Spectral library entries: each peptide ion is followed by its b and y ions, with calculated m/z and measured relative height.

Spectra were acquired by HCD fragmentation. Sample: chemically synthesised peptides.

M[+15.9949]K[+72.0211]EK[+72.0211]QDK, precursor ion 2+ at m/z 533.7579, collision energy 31
147.113|55.96 (y1)
262.140|51.56 (y2)
339.162|5.02 (b4 2+)
348.159|50.29 (b2)
390.198|32.96 (y3)
477.201|35.50 (b3)
590.314|85.30 (y4)
677.317|16.87 (b4)
719.357|100.00 (y5)
805.376|1.88 (b5)
919.473|24.43 (y6)
920.403|5.37 (b6)

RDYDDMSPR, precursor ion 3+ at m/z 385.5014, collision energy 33
136.589|5.98 (y2 2+)
175.119|73.19 (y1)
180.106|1.26 (y3 2+)
245.626|0.57 (y4 2+)
272.135|49.80 (b2)
272.172|62.16 (y2)
359.204|94.82 (y3)
435.199|28.39 (b3)
490.244|28.44 (y4)
550.226|62.84 (b4)
605.271|9.23 (y5)
665.253|100.00 (b5)
720.298|0.88 (y6)
796.293|4.97 (b6)

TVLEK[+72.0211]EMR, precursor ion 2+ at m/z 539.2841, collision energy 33
175.119|31.49 (y1)
201.123|36.55 (b2)
306.159|10.19 (y2)
314.207|2.87 (b3)
318.163|1.68 (y4 2+)
435.202|5.94 (y3)
439.226|6.73 (y6 2+)
443.250|3.03 (b4)
635.318|25.51 (y4)
764.361|33.08 (y5)
877.445|100.00 (y6)
976.513|2.07 (y7)

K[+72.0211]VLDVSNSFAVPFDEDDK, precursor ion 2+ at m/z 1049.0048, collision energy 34
147.113|5.22 (y1)
262.140|3.66 (y2)
300.192|23.85 (b2)
377.167|4.29 (y3)
413.276|6.65 (b3)
506.209|5.77 (y4)
528.303|15.22 (b4)
621.236|9.80 (y5)
627.371|1.73 (b5)
714.403|1.71 (b6)
768.305|3.11 (y6)
865.357|100.00 (y7)
964.426|9.20 (y8)
1035.463|7.04 (y9)
1182.531|4.75 (y10)
1269.563|3.14 (y11)
1470.638|5.37 (y13)